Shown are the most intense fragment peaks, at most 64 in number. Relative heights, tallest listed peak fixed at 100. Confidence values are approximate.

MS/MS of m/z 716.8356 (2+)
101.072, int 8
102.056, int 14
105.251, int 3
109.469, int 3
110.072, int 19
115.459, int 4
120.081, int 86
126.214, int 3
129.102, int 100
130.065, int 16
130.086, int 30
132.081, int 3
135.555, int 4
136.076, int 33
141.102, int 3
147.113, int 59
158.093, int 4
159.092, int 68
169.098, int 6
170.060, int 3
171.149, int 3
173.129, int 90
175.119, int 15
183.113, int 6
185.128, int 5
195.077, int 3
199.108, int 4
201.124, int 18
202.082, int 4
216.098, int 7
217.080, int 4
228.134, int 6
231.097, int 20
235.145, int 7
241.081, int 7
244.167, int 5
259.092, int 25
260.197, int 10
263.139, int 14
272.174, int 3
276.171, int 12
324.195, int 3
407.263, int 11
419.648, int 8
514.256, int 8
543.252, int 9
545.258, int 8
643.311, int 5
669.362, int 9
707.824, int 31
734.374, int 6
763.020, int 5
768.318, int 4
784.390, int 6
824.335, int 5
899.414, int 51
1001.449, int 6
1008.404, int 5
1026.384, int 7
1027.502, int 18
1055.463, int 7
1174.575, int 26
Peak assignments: [(147.113, "y1+"), (260.197, "y2+"), (407.263, "y3+"), (669.362, "y5+"), (784.390, "y6+"), (899.414, "y7+"), (1027.502, "y8+"), (514.256, "y8++"), (1174.575, "y9+"), (259.092, "b2+"), (129.102, "y1-H2O+"), (130.086, "y1-NH3+"), (643.311, "y10-H2O++"), (241.081, "b2-H2O+"), (1008.404, "b8-H2O+"), (102.056, "a1+"), (231.097, "a2+"), (707.824, "parent-H2O++"), (276.171, "int. FK"), (120.081, "immonium F")]
Call: EEFKDDFDFIK (99%)
Modified residues: none | Chemical formula: C67H93N13O22 | Calculated monoisotopic mass: 1431.6558 Da | Mass error: +0.6 ppm | Intensity explained: 55% | Backbone bonds with an ion: 8 of 10 | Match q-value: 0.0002 | Taxon: Trypanosoma brucei | Observed mass: 1431.657 Da

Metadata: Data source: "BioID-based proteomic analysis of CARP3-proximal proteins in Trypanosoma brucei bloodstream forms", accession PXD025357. The biological material was derived from Trypanosoma brucei. The sample: material: cells; time: bloodstream form. The protein sample was treated with trypsin for digestion. Mass spectrometer: Q Exactive. Charge deconvolution was applied to those fragments whose charge was readable.